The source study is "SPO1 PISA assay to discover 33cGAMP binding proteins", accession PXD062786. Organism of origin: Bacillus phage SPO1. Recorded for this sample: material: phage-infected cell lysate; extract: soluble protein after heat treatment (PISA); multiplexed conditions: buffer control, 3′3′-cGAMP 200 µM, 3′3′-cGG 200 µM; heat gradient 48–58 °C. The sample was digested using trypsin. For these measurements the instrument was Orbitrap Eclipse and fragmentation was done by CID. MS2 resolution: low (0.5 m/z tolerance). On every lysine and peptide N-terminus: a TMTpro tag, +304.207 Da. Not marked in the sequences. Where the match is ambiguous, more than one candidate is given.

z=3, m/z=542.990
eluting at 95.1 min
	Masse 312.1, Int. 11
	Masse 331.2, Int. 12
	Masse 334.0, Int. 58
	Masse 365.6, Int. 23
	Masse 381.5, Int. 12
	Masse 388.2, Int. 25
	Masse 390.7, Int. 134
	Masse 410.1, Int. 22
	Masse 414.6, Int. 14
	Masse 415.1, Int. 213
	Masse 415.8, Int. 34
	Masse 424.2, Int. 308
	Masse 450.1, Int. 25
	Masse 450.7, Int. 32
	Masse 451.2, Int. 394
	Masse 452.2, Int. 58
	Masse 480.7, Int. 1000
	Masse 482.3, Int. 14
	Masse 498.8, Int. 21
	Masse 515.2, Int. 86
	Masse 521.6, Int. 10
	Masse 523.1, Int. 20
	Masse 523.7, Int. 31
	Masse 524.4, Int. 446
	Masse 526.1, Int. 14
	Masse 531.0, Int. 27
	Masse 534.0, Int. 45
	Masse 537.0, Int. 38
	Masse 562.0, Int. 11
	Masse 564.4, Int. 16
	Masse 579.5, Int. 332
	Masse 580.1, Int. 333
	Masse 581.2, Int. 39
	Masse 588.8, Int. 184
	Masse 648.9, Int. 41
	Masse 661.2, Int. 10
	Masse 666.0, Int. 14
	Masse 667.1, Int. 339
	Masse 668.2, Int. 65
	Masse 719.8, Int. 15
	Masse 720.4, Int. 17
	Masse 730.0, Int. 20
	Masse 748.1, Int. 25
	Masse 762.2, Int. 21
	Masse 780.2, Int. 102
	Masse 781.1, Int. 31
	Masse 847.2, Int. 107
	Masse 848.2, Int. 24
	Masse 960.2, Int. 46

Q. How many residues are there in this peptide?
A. The peptide has 9 residues.

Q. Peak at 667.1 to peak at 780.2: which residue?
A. Gap 113.1: leucine or isoleucine (L/I), residue mass 113.1.

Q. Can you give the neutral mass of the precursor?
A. 1625.948 Da; that is (m/z − 1.00728) times 3.

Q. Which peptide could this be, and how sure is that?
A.
1. EVQSVISEK 0.99

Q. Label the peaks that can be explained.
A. y3++ (334.0), b4-H2O++ (365.6), y4++ (390.7), b5-H2O++ (415.1), b5++ (424.2), y1 (451.2), y1 iso1 (452.2), b6++ (480.7), b7-H2O++ or b2-H2O (515.2), b7++ (524.4), b8-H2O++ (579.5), y2 (580.1), y2 iso1 (581.2), b8++ (588.8), y3 (667.1), y3 iso1 (668.2), b4 (748.1), y4-H2O (762.2), y4 (780.2), y4 iso1 (781.1), b5 (847.2), b5 iso1 (848.2)